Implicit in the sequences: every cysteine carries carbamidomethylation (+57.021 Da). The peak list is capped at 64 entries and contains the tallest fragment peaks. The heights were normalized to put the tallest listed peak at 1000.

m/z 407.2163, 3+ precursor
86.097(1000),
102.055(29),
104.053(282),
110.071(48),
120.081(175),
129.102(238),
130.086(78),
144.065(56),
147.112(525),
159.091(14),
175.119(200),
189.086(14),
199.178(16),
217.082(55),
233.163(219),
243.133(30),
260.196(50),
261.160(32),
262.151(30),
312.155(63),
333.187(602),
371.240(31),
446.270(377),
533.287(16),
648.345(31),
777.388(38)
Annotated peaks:
86.097 Imm-L/I
102.055 Imm-E
104.053 Imm-M
175.119 y1
189.086 a2
217.082 b2
243.133 internal-IE
262.151 y2
312.155 b3-H2O
333.187 y3
446.270 y4
648.345 y6
777.388 y7
Peptide candidates: {"DTLIEAMIASR": "99%"}
Modified residues: none | Mass error: -0.6 ppm | Explained intensity: 65% | Backbone bonds with an ion: 7 of 10 | Taxon: Pseudomonas putida | Observed mass: 1218.627 Da | Order not shown by the fragments: D1-T2, A6-M7

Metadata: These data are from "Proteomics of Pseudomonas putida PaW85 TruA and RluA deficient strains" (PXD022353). Source species: Pseudomonas putida KT2440. Recorded for this sample: strain: PaW85 (KT2440 isogenic); material: whole cells; genotype: wild type; medium: M9 glucose + casamino acids; time: mid-log phase. The protease used was trypsin. For these measurements the instrument was LTQ Orbitrap XL.